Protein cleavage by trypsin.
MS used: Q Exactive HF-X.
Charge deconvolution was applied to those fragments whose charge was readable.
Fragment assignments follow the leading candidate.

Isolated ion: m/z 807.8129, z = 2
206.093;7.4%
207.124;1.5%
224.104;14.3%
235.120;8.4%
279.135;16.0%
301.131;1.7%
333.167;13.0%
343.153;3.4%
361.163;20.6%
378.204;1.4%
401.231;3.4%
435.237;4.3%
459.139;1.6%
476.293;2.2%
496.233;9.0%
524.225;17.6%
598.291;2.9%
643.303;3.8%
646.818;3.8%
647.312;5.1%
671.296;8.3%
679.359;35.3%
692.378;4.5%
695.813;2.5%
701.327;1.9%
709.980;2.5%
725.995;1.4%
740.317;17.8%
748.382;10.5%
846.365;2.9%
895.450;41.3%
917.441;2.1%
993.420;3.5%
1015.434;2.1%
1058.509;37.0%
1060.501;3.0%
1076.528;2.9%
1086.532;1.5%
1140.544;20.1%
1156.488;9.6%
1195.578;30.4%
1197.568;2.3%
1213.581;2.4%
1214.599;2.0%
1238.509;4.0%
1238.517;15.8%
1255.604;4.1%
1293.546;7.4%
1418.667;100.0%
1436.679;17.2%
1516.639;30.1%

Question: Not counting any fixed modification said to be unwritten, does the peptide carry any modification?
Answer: Yes, the peptide is modified: phosphorylation on S2 and phosphorylation on S7.

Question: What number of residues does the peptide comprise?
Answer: Peptide length = 12 residues.

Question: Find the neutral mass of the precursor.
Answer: 1613.611 Da, found by subtracting 1.00728 from the m/z and multiplying the difference by 2.

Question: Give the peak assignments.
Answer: 895.45 (y7-H3PO4+); 1058.51 (y8-H3PO4+); 679.36 (y5+); 1195.58 (y9-H3PO4+); 361.16 (b4-H3PO4+); 524.23 (b5-H3PO4+); 279.14 (y2+); 1238.52 (b10-H3PO4+); 224.10 (b3-H3PO4+); 748.38 (y6-H3PO4+); 1156.49 (y8+); 235.12 (internal PH); 671.30 (b6-H3PO4+); 1293.55 (y9+); 435.24 (y3+); 646.82 (y10-H3PO4++); 993.42 (y7+); 401.23 (internal PFR); 846.37 (y6+); 598.29 (y9-H3PO4++); 695.81 (y10++); 301.13 (internal HY); 459.14 (b4+); 207.12 (internal PH-CO)

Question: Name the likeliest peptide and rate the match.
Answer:
1. GS[Phospho]PHYFS[Phospho]PFRPY - confident